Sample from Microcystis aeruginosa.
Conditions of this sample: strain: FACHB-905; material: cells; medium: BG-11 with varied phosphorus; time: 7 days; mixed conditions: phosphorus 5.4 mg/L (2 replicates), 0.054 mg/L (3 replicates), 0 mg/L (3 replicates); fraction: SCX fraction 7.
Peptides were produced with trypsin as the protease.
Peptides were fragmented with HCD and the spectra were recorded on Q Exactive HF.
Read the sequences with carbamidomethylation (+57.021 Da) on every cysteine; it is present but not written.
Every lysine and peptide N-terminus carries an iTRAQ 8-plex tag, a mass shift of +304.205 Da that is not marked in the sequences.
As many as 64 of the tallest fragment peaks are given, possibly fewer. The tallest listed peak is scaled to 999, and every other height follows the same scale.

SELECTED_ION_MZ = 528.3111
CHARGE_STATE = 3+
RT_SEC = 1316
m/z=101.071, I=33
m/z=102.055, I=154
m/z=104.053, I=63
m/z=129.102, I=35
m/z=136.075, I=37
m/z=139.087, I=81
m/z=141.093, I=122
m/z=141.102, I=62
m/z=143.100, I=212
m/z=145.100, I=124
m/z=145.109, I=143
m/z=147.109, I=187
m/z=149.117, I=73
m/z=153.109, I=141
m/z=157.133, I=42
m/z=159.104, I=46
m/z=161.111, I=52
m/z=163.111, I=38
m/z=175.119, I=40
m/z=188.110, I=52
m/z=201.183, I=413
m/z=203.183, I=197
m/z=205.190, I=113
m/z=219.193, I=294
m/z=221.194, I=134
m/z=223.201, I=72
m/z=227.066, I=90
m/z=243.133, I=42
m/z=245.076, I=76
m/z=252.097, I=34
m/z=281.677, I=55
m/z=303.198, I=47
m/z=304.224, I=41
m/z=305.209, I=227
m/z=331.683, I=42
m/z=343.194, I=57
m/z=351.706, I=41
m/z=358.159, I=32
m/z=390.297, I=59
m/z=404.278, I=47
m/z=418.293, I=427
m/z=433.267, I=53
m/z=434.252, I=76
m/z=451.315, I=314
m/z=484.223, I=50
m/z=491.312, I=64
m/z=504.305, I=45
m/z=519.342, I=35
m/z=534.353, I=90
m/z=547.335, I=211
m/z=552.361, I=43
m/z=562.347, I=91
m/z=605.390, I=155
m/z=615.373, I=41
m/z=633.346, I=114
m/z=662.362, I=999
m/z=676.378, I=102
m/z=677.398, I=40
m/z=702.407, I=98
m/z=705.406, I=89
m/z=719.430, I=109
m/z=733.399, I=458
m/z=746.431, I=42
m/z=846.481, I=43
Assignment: IEDALNATK (tentative, 50%) / LEDAINATK (tentative, 50%)
Neutral mass: 1581.911 Da
Marked peaks for the first candidate: 662.362 = b3, 733.399 = b4, 418.293 = b1, 451.315 = y1, 305.209 = cleaved tag, 547.335 = b2, 605.390 = y3-H2O, 102.055 = imm. E, 719.430 = y4-H2O, 534.353 = y2-H2O, 705.406 = a4, 390.297 = a1, 303.198 = y3-H2O^2, 552.361 = y2, 846.481 = b5, 519.342 = a2